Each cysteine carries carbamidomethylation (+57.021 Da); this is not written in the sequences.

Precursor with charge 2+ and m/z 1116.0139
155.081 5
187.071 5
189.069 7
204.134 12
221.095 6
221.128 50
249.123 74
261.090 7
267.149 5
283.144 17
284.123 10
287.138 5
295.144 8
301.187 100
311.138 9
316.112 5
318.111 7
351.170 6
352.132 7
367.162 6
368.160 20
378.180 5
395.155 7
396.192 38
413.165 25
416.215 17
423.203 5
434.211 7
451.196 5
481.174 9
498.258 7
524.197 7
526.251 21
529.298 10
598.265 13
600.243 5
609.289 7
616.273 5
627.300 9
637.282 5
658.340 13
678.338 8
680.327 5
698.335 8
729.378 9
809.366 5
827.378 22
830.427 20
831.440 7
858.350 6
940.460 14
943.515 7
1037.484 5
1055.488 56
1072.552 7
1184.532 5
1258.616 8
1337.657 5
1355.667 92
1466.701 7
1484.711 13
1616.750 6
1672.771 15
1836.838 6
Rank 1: TFFYGMEPGEEITAEIDPGK
Certainty: near certain, 99%
Mods: none | Elemental formula: C101H147N21O34S | Precursor mass error: -0.3 ppm | Matched intensity: 77% | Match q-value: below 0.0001 | Protein: Pyruvate carboxylase (pyc, Q5LU87) | Residues: 1004-1023 | Organism: Ruegeria pomeroyi | Neutral mass: 2230.013 Da | Order not fixed by the main ion series: T1-F2, G9-E10, G19-K20
Assigned peaks:
m/z 204.134: y2
m/z 301.187: y3
m/z 416.215: y4
m/z 529.298: y5
m/z 658.340: y6
m/z 729.378: y7
m/z 830.427: y8
m/z 943.515: y9
m/z 1072.552: y10
m/z 1258.616: y12
m/z 1355.667: y13
m/z 678.338: y13(2+)
m/z 1484.711: y14
m/z 1672.771: y16
m/z 249.123: b2
m/z 396.192: b3
m/z 616.273: b5
m/z 1337.657: y13-H2O
m/z 1466.701: y14-H2O
m/z 378.180: b3-H2O
m/z 598.265: b5-H2O
m/z 858.350: b7-H2O
m/z 221.128: a2
m/z 155.081: internal PG
m/z 187.071: internal GE
m/z 189.069: internal GM
m/z 261.090: internal ME
m/z 267.149: internal FF-CO
m/z 283.144: internal FY-CO
m/z 284.123: internal EPG
m/z 295.144: internal FF
m/z 311.138: internal FY
m/z 316.112: internal GEE
m/z 318.111: internal GME
m/z 352.132: internal YGM
m/z 368.160: internal FYG
m/z 413.165: internal EPGE
m/z 481.174: internal YGME
m/z 526.251: internal PGEEI
m/z 627.300: internal PGEEIT

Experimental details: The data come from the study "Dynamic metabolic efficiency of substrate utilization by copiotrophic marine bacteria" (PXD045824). Organisms in this study: Alteromonas macleodii and Ruegeria pomeroyi DSS-3. Recorded for this sample: strain: DSS-3; material: cells; medium: acetate. The enzyme used for digestion was trypsin. Acquisition instrument: Orbitrap Fusion.